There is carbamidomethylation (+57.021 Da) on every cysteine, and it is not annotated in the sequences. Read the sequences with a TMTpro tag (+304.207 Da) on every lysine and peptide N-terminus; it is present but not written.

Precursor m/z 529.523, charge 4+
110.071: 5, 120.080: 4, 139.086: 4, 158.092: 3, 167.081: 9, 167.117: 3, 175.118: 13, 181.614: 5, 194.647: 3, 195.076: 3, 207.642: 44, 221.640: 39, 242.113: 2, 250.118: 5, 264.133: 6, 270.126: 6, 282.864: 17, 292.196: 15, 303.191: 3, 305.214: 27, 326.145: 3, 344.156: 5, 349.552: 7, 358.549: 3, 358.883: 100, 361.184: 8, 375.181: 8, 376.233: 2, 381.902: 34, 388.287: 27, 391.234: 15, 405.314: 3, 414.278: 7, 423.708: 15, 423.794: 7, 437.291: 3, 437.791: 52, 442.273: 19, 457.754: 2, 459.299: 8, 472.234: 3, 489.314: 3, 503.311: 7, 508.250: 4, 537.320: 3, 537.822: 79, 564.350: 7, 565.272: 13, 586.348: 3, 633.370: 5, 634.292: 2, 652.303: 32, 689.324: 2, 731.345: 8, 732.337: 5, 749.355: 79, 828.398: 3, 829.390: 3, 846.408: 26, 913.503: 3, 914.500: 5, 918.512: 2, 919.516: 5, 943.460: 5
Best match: HKMS[Phospho]PPPSGFGER (0.99)
Modifications: phosphorylation on S4; Calculated monoisotopic mass: 2114.0629 Da; Species: Homo sapiens; Order taken from the database: G11-E12
Fragment assignments: 110.071 [H immonium], 120.080 [F immonium], 158.092 [y1-NH3], 175.118 [y1], 221.640 [b1++], 242.113 [internal-PSG], 292.196 [b2+++], 305.214 [intact tag], 344.156 [y3-NH3], 361.184 [y3], 375.181 [y7++], 414.278 [a1], 423.708 [y8++], 437.791 [b2++], 442.273 [b1], 472.234 [y9++], 503.311 [b3++], 508.250 [y4], 537.822 [b4-H3PO4++], 564.350 [internal-KM], 565.272 [y5], 586.348 [b5-H3PO4++], 634.292 [y6-H2O], 652.303 [y6], 731.345 [y7-H2O], 749.355 [y7], 828.398 [y8-H2O], 829.390 [y8-NH3], 846.408 [y8], 943.460 [y9]

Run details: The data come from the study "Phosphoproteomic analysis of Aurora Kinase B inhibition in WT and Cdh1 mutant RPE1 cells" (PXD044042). This sample is of Homo sapiens origin. Sample details: strain: RPE1; material: cells; tmt mix: wild type and Cdh1 mutant, barasertib and untreated. The enzyme used for digestion was trypsin. Fragmentation: HCD; instrument: Orbitrap Eclipse.